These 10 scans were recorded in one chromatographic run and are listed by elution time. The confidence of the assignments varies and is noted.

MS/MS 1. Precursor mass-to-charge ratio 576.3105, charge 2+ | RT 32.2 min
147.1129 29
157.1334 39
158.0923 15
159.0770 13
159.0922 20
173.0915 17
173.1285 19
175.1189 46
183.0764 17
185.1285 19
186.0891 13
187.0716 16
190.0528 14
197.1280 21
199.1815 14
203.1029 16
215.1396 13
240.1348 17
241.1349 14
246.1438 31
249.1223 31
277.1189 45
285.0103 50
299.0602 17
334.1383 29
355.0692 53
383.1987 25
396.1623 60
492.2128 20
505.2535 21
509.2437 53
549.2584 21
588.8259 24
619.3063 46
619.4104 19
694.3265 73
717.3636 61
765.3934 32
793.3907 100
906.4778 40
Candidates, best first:
- SNHGIQGVIIN - 0.98
Calculated monoisotopic mass: 1150.6095 Da
Precursor mass error: -2.6 ppm
Protein's organism: Madurella mycetomatis
Fragment annotation: 246.1438: y2; 396.1623: b4; 492.2128: b5-17; 509.2437: b5; 694.3265: b7; 765.3934: a8; 793.3907: b8; 906.4778: b9

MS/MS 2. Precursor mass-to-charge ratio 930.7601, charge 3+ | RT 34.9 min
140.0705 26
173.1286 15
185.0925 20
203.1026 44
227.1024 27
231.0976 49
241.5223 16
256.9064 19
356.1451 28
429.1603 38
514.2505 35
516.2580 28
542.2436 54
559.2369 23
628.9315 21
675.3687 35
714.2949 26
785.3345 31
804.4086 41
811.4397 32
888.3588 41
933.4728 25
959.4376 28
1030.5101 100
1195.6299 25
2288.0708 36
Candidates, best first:
- TEPSEDLVKAGEEDEEPEETEGAAVK as its M+2 isotope - 0.60
Fragment annotation: 203.1026: a2; 231.0976: b2; 356.1451: internal-EEP; 429.1603: internal-PSED; 542.2436: internal-PSEDL; 675.3687: y7; 804.4086: y8; 959.4376: y18^2+; 1030.5101: y10

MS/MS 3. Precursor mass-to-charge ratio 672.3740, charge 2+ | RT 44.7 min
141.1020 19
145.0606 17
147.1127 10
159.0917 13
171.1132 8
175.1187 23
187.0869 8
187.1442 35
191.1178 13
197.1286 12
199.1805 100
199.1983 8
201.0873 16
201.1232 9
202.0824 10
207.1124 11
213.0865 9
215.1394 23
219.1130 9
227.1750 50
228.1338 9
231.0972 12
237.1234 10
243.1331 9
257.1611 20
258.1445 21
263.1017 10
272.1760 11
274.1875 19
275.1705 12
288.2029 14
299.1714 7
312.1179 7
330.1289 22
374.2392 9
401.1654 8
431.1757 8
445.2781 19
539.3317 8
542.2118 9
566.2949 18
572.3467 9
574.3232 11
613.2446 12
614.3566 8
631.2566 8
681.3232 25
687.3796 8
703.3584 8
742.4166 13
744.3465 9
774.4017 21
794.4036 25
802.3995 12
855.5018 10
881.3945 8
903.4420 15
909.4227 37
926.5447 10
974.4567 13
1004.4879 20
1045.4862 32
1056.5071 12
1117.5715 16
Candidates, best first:
- LILTEAEEAVQK - 0.99
Calculated monoisotopic mass: 1342.7344 Da
Precursor mass error: -0.7 ppm
Protein's organism: Madurella mycetomatis
Fragment annotation: 147.1127: y1; 199.1805: a2; 227.1750: b2; 257.1611: y2-18; 258.1445: y2-17; 275.1705: y2; 299.1714: internal-AVQ; 312.1179: internal-EAE-18; 330.1289: internal-EAE; 374.2392: y3; 401.1654: internal-AEEA; 431.1757: internal-TEAE; 445.2781: y4; 574.3232: y5; 703.3584: y6; 774.4017: y7; 903.4420: y8; 1004.4879: y9; 1117.5715: y10

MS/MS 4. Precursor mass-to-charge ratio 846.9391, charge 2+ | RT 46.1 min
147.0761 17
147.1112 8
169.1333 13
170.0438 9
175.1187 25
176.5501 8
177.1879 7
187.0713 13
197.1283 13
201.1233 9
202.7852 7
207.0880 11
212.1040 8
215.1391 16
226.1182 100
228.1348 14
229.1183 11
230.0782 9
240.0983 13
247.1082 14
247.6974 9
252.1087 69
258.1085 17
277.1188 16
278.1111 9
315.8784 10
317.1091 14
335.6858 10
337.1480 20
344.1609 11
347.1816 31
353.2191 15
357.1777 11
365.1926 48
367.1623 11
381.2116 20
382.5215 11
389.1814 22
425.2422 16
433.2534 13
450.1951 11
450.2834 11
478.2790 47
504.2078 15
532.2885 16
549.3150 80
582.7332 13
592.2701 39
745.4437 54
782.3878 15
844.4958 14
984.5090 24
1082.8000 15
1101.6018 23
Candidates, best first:
- HNLIAPVVEQPQYNA - 0.99
Calculated monoisotopic mass: 1691.8631 Da
Precursor mass error: +0.3 ppm
Protein's organism: Madurella mycetomatis
Fragment annotation: 169.1333: internal-PV-28; 187.0713: y2-17; 197.1283: internal-PV; 201.1233: internal-VE-28; 226.1182: internal-QP; 228.1348: internal-NL; 229.1183: internal-VE; 240.0983: internal-EQ-18; 252.1087: b2; 258.1085: internal-EQ; 278.1111: internal-YN; 347.1816: b3-18; 357.1777: internal-VEQ; 365.1926: b3; 367.1623: y3; 389.1814: internal-PQY; 425.2422: internal-PVVE; 450.2834: a4; 478.2790: b4; 532.2885: b5-17; 549.3150: b5; 592.2701: y5; 745.4437: b7; 844.4958: b8; 1101.6018: b10

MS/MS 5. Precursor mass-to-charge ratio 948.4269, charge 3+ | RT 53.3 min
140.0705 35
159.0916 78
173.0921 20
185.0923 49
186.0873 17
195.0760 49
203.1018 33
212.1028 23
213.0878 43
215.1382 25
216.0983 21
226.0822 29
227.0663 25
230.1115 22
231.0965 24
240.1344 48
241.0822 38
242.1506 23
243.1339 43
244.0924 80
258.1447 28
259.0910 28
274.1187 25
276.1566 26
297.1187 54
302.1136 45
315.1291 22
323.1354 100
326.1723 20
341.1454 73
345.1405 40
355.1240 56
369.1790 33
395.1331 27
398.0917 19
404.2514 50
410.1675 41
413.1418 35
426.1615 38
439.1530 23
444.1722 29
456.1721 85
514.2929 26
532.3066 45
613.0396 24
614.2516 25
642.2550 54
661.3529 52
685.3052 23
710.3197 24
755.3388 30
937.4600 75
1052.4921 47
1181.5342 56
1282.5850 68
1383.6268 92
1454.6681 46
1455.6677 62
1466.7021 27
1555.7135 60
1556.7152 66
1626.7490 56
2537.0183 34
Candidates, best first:
- ETQDWLEENAATATTEDFEEQKEK as its M+1 isotope - 0.98
Calculated monoisotopic mass: 2841.2465 Da
Protein's organism: Madurella mycetomatis
Fragment annotation: 159.0916: imm. W; 173.0921: internal-AT; 186.0873: internal-NA; 203.1018: a2; 213.0878: b2-18; 215.1382: internal-LE-28; 216.0983: internal-QD-28; 231.0965: b2; 241.0822: internal-EE-18; 243.1339: internal-LE; 244.0924: internal-QD; 258.1447: y2-18; 259.0910: internal-EE; 274.1187: internal-DW-28; 276.1566: y2; 297.1187: internal-ENA-18; 302.1136: internal-DW; 315.1291: internal-ENA; 341.1454: b3-18; 345.1405: internal-TQD; 404.2514: y3; 444.1722: internal-EENA; 456.1721: b4-18; 514.2929: y4-18; 532.3066: y4; 642.2550: b5-18; 661.3529: y5; 755.3388: b6-18; 937.4600: y7; 1052.4921: y8; 1181.5342: y9; 1282.5850: y10; 1383.6268: y11; 1454.6681: y12; 1455.6677: y12 M+1; 1555.7135: y13; 1556.7152: y13 M+1; 1626.7490: y14

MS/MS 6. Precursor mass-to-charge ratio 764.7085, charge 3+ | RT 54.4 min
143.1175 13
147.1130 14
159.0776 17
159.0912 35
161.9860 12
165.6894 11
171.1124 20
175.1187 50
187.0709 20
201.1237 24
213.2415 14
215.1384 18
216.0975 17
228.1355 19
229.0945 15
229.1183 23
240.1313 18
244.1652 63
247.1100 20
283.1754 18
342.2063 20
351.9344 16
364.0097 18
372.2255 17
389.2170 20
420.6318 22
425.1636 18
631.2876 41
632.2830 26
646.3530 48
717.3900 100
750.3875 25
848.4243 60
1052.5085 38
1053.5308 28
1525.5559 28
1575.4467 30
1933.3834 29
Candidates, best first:
- SATFHSPPLSQSGFMAGSLVDR - 0.90
Calculated monoisotopic mass: 2291.1005 Da
Precursor mass error: +1.4 ppm
Protein's organism: Madurella mycetomatis
Fragment annotation: 159.0776: b2; 175.1187: y1; 216.0975: internal-AGS; 389.2170: y3; 631.2876: b6; 646.3530: y6; 717.3900: y7; 848.4243: y8; 1052.5085: y10

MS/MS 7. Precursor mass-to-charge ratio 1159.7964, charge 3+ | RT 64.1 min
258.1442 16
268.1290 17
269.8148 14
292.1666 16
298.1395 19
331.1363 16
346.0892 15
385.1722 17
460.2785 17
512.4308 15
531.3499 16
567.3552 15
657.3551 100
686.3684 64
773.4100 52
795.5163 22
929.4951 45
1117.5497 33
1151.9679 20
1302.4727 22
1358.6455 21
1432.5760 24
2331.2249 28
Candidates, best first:
- IKSADDEADWMDDDEDDDYDGMGVSPEALEK as its M+1 isotope - 0.60
Fragment annotation: 258.1442: b5^2+; 298.1395: internal-PEA; 346.0892: internal-DDD; 385.1722: internal-SPEA; 460.2785: y4; 686.3684: y6; 773.4100: y7; 929.4951: y9; 1117.5497: y11

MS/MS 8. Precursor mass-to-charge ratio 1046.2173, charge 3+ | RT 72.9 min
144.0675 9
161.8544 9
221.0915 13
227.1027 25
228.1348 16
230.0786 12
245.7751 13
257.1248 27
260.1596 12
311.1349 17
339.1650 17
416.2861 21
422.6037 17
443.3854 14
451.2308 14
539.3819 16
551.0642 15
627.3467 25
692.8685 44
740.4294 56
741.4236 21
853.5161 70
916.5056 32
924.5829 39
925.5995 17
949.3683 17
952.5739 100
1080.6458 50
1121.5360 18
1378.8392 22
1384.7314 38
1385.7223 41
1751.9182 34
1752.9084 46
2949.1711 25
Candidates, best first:
- LRDIELLVQQAVEEDPELEKQEDGLVK as its M+1 isotope - 0.90
Calculated monoisotopic mass: 3134.6347 Da
Protein's organism: Madurella mycetomatis
Fragment annotation: 227.1027: internal-PE; 228.1348: internal-VQ; 257.1248: internal-QQ; 416.2861: y4; 627.3467: b5; 692.8685: y12^2+; 740.4294: b6; 853.5161: b7; 916.5056: y8; 924.5829: a8; 952.5739: b8; 1080.6458: b9; 1384.7314: y12; 1751.9182: b15; 1752.9084: b15 M+1

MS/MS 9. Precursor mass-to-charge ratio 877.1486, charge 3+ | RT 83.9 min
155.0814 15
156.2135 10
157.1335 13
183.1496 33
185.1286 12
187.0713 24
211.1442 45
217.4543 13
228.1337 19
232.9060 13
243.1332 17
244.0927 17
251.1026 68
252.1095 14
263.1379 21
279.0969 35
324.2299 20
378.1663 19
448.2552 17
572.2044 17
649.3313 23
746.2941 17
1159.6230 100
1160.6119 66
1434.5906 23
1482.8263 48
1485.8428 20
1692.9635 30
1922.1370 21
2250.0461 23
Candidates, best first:
- DYVQAASSLPLPLIPGKLDEFPTR as its M+2 isotope - 0.90
Calculated monoisotopic mass: 2626.4007 Da
Protein's organism: Madurella mycetomatis
Fragment annotation: 251.1026: a2; 279.0969: b2; 324.2299: internal-LPL; 378.1663: b3; 649.3313: y5; 1159.6230: y10; 1482.8263: y13; 1692.9635: y15

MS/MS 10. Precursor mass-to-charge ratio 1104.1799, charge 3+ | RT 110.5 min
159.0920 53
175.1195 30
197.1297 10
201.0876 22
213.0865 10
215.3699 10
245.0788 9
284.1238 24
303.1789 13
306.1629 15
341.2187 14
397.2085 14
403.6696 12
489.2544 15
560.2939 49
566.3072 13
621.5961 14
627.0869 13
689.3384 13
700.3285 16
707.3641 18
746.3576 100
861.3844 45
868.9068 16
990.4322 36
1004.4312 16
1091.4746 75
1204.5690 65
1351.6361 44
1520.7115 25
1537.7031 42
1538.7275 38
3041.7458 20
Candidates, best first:
- AETVGGPLADLTDMQC(cam)IWFLTEDGEAWQR as its M+1 isotope - 0.90
Calculated monoisotopic mass: 3308.5118 Da
Protein's organism: Madurella mycetomatis
Fragment annotation: 159.0920: imm. W; 175.1195: y1; 201.0876: b2; 245.0788: internal-ED; 284.1238: b3-18; 303.1789: y2; 397.2085: internal-PLAD; 489.2544: y3; 560.2939: y4; 689.3384: y5; 707.3641: b8-18; 746.3576: y6; 861.3844: y7; 990.4322: y8; 1091.4746: y9; 1204.5690: y10; 1351.6361: y11; 1537.7031: y12

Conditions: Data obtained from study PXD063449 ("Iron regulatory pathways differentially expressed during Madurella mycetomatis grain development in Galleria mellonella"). Source species: Madurella mycetomatis. Sample details: strain: MM55; material: mycelia; treatment: iron limitation; time: 7 days; medium: iron-deplete yeast nitrogen base with glucose and glutamine, pH 6.5; extract: SDS lysate, FASP tryptic digest. The protease here was trypsin. Instrument: Q Exactive (fragmentation by HCD).